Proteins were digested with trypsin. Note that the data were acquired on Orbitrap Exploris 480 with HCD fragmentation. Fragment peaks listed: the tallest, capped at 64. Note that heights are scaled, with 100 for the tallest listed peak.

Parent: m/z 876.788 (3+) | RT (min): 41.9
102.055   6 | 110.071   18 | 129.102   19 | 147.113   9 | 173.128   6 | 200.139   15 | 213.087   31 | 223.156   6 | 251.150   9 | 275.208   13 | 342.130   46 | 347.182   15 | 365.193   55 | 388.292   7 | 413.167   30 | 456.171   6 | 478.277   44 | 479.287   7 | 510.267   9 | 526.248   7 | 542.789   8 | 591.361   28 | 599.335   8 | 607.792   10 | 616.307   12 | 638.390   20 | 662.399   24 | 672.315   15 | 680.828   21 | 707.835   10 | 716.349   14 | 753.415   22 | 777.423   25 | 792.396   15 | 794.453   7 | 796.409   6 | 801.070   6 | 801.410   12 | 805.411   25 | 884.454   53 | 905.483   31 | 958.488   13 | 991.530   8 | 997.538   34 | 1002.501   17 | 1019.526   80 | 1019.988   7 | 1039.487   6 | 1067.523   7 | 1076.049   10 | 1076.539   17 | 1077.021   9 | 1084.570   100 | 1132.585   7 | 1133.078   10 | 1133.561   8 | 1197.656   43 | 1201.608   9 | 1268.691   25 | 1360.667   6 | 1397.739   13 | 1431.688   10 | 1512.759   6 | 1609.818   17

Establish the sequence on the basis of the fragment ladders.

Precursor (3+) at m/z 876.788: neutral mass 2627.342 Da.

The y ions, taken from the C-terminus, build up from water plus a proton (19.018):
y1 147.113: +128.095 = K
y2 275.208: +128.095 = K
y3 388.292: +113.084 = L/I
y5 638.390: +250.098 = possibly S + Y
y6 753.415: +115.025 = D
y7 884.454: +131.039 = M
y8 997.538: +113.084 = L/I
y9 1084.570: +87.032 = S
y10 1197.656: +113.086 = L/I
y11 1268.691: +71.035 = A
y12 1397.739: +129.048 = E
y13 1512.759: +115.020 = D
y14 1609.818: +97.059 = P
Gap from the last y ion to MH+: 1018.53 = an open gap

b series from the N-terminal end, starting value H+ (1.007):
b 365.193: +364.186 = an open gap
b 478.277: +113.084 = L/I
b 591.361: +113.084 = L/I
b 662.399: +71.038 = A
b 777.423: +115.024 = D
b 905.483: +128.060 = Q
b 1019.526: +114.043 = N
b 1431.688: +412.162 = an open gap

Sequence with mass gaps: {364.186}LLADQNPDEALSLMD{250.098}LKK. Read L as L or I.

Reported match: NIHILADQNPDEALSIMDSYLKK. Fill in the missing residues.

- NIH: calculated 364.186, observed 364.186
- SY: calculated 250.095, observed 250.098
The whole peptide comes to 2627.327 Da, against 2627.342 measured.

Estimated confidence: 99%
Annotated peaks: 147.113 -> y1 | 275.208 -> y2 | 388.292 -> y3 | 638.390 -> y5 | 753.415 -> y6 | 884.454 -> y7 | 997.538 -> y8 | 1084.570 -> y9 | 542.789 -> y9++ | 1197.656 -> y10 | 599.335 -> y10++ | 1268.691 -> y11 | 1397.739 -> y12 | 1512.759 -> y13 | 1609.818 -> y14 | 805.411 -> y14++ | 1132.585 -> y20++ | 801.070 -> y21+++ | 365.193 -> b3 | 478.277 -> b4 | 591.361 -> b5 | 662.399 -> b6 | 777.423 -> b7 | 905.483 -> b8 | 1019.526 -> b9 | 510.267 -> b9++ | 616.307 -> b11++ | 680.828 -> b12++ | 1431.688 -> b13 | 716.349 -> b13++ | 129.102 -> y1-H2O | 796.409 -> y14-H2O++ | 1067.523 -> y19-NH3++ | 347.182 -> b3-H2O | 1002.501 -> b9-NH3 | 607.792 -> b11-NH3++ | 672.315 -> b12-NH3++ | 707.835 -> b13-NH3++ | 200.139 -> a2 | 991.530 -> a9 | 213.087 -> int(PD) | 223.156 -> int(IH-CO) | 251.150 -> int(IH) | 342.130 -> int(PDE) | 413.167 -> int(PDEA) | 456.171 -> int(NPDE) | 526.248 -> int(PDEAL) | 102.055 -> Imm-E | 110.071 -> Imm-H | 801.410 -> y21+++ 13C | 1133.078 -> y20++ 13C